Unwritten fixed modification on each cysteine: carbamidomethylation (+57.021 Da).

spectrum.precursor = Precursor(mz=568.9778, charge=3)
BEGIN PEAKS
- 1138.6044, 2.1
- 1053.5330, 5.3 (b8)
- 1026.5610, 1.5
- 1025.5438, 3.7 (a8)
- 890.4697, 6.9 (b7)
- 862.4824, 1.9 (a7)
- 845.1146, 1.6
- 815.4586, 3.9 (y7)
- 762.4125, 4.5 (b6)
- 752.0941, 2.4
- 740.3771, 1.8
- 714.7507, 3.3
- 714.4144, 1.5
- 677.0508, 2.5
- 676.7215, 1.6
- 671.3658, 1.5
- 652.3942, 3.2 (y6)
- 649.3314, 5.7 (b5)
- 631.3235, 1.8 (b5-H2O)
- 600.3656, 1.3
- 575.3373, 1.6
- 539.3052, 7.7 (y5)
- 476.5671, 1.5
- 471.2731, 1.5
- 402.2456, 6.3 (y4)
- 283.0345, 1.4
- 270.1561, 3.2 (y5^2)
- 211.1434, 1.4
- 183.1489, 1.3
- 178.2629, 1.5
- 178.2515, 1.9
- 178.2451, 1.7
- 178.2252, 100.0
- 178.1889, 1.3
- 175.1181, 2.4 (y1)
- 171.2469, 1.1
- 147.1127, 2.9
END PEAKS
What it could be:
  RIEYSLQYIHGIGR: 99%
Molecular formula: C77H121N23O21
Calculated monoisotopic mass: 1703.9107 Da
Precursor mass error: +0.5 ppm
Bond coverage: 7 of 13
Measured neutral mass: 1703.912 Da
Order not fixed by the main ion series: R1-S5, G11-G13

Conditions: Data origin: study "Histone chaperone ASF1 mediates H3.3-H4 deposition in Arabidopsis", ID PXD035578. Organism(s): Arabidopsis thaliana. Experimental condition: strain: Col-0; method: IP-MS, 140 min gradient, Orbitrap. The proteins had been digested by trypsin. Which fragmentation method? HCD.